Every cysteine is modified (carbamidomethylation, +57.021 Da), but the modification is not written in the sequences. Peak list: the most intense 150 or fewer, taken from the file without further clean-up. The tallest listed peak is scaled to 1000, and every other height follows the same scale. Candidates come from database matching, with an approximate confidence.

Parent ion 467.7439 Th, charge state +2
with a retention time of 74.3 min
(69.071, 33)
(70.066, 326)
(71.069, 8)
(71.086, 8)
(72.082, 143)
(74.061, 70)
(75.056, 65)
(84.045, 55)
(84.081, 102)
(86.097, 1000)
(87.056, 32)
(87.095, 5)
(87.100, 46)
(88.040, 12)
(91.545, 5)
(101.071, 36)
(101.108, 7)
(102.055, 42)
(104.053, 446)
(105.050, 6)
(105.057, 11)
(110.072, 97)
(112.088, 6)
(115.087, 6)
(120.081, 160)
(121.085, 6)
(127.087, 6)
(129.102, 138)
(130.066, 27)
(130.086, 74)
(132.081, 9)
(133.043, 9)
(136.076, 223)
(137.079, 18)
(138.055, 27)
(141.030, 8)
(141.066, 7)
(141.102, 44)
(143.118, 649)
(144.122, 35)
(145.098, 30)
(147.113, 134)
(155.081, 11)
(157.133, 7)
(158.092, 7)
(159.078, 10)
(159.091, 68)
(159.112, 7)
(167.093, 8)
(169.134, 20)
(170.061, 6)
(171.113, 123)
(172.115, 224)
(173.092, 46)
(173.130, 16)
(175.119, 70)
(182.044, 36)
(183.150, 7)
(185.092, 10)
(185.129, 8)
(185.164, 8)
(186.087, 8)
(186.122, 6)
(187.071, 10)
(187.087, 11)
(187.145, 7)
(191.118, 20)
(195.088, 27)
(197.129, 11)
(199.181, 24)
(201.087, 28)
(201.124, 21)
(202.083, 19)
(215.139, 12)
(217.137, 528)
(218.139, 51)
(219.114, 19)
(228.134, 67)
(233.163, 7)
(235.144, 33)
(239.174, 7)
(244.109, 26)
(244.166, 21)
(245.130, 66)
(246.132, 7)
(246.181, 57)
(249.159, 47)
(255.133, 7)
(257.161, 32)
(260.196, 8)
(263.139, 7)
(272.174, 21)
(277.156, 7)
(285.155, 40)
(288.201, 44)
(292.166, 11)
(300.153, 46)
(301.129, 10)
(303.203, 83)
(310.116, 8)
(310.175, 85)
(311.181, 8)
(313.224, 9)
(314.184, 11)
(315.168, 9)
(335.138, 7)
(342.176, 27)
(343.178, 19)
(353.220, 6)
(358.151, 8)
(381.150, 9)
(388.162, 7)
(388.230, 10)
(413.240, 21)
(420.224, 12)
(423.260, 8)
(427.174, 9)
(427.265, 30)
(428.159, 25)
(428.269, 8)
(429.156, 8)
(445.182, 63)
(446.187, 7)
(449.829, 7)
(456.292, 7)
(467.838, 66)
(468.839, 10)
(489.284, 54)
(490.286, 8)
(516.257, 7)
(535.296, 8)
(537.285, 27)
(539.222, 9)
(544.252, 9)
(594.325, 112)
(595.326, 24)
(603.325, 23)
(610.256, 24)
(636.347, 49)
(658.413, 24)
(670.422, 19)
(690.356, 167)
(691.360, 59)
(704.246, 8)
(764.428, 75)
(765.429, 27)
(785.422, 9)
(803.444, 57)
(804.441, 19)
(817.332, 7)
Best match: MLSNWGVK
Match confidence: very strong
Not ruled out: none found
Modifications: none
Chemical formula: C42H67N11O11S
Precursor mass error: -1.0 ppm
Explained intensity: 47%
Neutral mass: 933.473 Da
Order taken from the database: none
Peak assignments:
immonium L/I 86.10
a2 217.14
immonium M 104.05
y6 690.36
immonium V 72.08
y1-H2O 129.10
y1 147.11
immonium K-NH3 84.08
y3 303.20
y1-NH3 130.09
immonium W 159.09
b2 245.13
int(SNWG) 445.18
y6 isotope 691.36
y7 803.44
y2 246.18
y4 489.28
a2 isotope 218.14
immonium L/I isotope 87.10
immonium N 87.06
int(WG) 244.11
y5 603.33
int(LS) 201.12
int(SN) 202.08
int(WGV) 343.18
y7 isotope 804.44
int(LS-CO) 173.13
immonium M isotope 105.06
int(NW) 301.13
y7-H2O 785.42
int(LSN) 315.17
int(NWG) 358.15
y4 isotope 490.29
immonium K 101.11
int(SNW) 388.16
int(SNWG) isotope 446.19
b2 isotope 246.13

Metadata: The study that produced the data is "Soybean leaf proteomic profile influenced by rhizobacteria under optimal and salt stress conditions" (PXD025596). Sample: Glycine max. The sample: material: leaf; setting: growth chamber, vermiculite; time: 28 days after planting. Digestion of the proteins employed trypsin. The spectra were recorded on Q Exactive HF.